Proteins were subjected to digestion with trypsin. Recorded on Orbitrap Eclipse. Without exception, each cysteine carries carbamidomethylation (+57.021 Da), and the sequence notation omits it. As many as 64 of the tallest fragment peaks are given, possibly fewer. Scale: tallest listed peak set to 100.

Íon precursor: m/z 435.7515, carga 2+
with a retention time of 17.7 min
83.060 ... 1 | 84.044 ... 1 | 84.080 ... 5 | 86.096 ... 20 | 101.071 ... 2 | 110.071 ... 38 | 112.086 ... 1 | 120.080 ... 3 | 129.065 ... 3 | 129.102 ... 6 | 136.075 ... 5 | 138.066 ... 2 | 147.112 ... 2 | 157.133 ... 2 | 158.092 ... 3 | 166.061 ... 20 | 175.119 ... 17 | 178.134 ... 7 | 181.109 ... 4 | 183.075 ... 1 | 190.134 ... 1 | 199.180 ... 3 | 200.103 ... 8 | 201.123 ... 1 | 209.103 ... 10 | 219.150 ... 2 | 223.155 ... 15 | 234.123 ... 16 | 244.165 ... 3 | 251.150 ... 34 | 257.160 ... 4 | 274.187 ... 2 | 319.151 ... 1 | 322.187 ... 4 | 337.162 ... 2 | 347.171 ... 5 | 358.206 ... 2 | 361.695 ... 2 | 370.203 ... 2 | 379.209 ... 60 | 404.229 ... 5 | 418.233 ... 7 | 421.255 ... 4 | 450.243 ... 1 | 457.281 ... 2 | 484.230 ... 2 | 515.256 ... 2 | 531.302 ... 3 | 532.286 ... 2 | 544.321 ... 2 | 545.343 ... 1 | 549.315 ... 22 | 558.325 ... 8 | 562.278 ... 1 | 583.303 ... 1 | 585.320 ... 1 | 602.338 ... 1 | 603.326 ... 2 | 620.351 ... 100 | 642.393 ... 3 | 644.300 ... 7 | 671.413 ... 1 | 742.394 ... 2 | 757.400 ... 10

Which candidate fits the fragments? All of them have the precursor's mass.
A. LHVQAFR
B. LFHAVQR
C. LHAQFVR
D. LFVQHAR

LHAQFVR (C).

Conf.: confident
Ion assignments: {"175.119": "y1", "274.187": "y2", "421.255": "y3", "549.315": "y4", "620.351": "y5", "379.209": "y6^2", "251.150": "b2", "322.187": "b3", "450.243": "b4", "158.092": "y1-NH3", "257.160": "y2-NH3", "404.229": "y3-NH3", "531.302": "y4-H2O", "532.286": "y4-NH3", "603.326": "y5-NH3", "223.155": "a2", "181.109": "int(HA-CO)", "200.103": "int(AQ)", "209.103": "int(HA)", "337.162": "int(HAQ)", "347.171": "int(AQF)", "484.230": "int(HAQF)", "84.044": "imm(Q-NH3)", "86.096": "imm(L/I)", "101.071": "imm(Q)", "110.071": "imm(H)", "112.086": "imm(R-NH3)", "120.080": "imm(F)"}